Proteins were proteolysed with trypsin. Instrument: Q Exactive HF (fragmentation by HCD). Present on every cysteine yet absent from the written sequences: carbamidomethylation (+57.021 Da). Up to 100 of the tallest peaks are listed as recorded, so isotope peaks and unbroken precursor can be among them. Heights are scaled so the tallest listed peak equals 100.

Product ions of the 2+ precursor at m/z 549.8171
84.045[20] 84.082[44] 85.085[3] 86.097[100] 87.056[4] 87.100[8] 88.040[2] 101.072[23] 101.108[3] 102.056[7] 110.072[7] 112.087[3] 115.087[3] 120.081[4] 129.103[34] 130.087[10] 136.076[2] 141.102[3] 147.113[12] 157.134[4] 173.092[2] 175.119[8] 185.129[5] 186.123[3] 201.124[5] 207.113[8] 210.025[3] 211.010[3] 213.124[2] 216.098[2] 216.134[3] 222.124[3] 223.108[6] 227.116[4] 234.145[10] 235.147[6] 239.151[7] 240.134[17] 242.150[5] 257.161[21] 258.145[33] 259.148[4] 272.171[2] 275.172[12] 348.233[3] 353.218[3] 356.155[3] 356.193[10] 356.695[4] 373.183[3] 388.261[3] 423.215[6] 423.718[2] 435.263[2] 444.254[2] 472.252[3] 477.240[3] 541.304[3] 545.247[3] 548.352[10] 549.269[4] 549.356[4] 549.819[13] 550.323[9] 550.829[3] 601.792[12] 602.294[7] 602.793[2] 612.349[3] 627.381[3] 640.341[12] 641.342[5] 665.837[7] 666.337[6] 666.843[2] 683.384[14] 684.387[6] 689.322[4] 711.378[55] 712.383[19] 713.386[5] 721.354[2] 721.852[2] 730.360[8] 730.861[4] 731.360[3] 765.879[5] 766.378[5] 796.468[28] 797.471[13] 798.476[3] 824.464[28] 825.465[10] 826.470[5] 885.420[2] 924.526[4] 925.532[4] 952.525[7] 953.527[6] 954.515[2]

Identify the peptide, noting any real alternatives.
SREVPAAIQK (very strong)

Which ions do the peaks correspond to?
84.045 is E-H2O immonium, 84.082 is K-NH3 immonium, 85.085 is K-NH3 immonium iso1, 86.097 is L/I immonium, 87.100 is L/I immonium iso1, 101.072 is Q immonium, 101.108 is K immonium, 102.056 is E immonium, 112.087 is R-NH3 immonium, 129.103 is y1-H2O, 130.087 is y1-NH3, 147.113 is y1, 157.134 is int. AI-CO, 185.129 is int. AI, 227.116 is b2-NH3, 240.134 is int. PAA, 242.150 is int. IQ, 257.161 is y2-H2O, 258.145 is y2-NH3, 259.148 is y2-NH3 iso1, 275.172 is y2, 353.218 is int. PAAI, 356.155 is b3-NH3, 356.193 is b7++, 356.695 is b7++ iso1, 373.183 is b3, 444.254 is a4, 472.252 is b4, 541.304 is prec-NH3++, 549.819 is prec++, 550.323 is prec++ iso1, 550.829 is prec++ iso2, 612.349 is a6, 627.381 is y6, 640.341 is b6, 641.342 is b6 iso1, 683.384 is a7, 684.387 is a7 iso1, 711.378 is b7, 712.383 is b7 iso1, 713.386 is b7 iso2, 796.468 is a8, 797.471 is a8 iso1, 798.476 is a8 iso2, 824.464 is b8, 825.465 is b8 iso1, 826.470 is b8 iso2, 924.526 is a9, 925.532 is a9 iso1, 952.525 is b9, 953.527 is b9 iso1

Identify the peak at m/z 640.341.
That's b6 at m/z 640.341, in other words the first 6 residues (SREVPA), charge 1+.

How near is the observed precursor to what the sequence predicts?
A theoretical m/z of 549.8169 puts the error at +0.3 ppm.